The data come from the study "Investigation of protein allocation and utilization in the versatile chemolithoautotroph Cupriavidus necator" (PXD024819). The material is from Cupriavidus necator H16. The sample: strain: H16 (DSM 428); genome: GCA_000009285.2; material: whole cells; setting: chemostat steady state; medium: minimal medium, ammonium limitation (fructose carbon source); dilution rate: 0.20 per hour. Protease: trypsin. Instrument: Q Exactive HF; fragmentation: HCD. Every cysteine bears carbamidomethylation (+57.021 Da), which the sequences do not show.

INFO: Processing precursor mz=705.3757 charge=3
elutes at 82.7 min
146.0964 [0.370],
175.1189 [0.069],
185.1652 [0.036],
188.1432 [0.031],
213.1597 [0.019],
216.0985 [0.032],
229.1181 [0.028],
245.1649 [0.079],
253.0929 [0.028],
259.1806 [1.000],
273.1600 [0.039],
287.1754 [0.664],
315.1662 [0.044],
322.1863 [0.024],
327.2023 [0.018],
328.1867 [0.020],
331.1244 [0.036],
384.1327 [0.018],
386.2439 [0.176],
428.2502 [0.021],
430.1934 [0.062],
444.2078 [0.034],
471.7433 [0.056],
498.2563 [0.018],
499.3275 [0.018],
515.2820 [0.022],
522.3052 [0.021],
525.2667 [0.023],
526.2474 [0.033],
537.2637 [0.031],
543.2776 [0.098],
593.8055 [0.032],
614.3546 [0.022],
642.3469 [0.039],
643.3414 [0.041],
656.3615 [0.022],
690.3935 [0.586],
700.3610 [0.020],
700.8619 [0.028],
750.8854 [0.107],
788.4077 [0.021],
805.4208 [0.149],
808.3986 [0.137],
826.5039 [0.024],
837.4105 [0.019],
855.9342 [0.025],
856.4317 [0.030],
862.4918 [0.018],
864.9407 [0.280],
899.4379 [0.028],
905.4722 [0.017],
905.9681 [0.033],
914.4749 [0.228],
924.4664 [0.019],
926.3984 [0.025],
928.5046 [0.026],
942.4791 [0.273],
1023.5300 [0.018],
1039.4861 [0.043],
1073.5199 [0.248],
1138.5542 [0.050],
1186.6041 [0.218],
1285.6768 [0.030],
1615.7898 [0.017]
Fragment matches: {"175.12": "y1 +R", "322.19": "y2 +F", "522.31": "y4 +SL", "690.39": "y6 +PA", "805.42": "y7 +D", "942.48": "y8 +H", "471.74": "y8^2", "1073.52": "y9 +M", "537.26": "y9^2", "1186.60": "y10 +L", "593.81": "y10^2", "1285.68": "y11 +V", "643.34": "y11^2", "700.36": "y12^2 +N", "750.89": "y13^2 +T", "1615.79": "y14 +D", "808.40": "y14^2", "864.94": "y15^2 +L", "914.47": "y16^2 +V", "287.18": "b2 +[+26.0157]-LF", "386.24": "b3 +V", "499.33": "b4 +L", "614.35": "b5 +D", "924.47": "y8-H2O", "855.93": "y15-H2O^2", "856.43": "y15-NH3^2", "905.47": "y16-H2O^2", "905.97": "y16-NH3^2", "259.18": "a2", "185.17": "int. VL-CO", "213.16": "int. VL", "216.10": "int. TN", "229.12": "int. LD", "253.09": "int. HD", "315.17": "int. TNV", "327.20": "int. NVL", "328.19": "int. VLD", "331.12": "int. DTN", "384.13": "int. MHD", "428.25": "int. TNVL", "430.19": "int. DTNV", "444.21": "int. LDTN", "700.86": "y12^2 isotope"}
Peptide: [+26.0157]-LFVLDTNVLMHDPASLFR (0.80)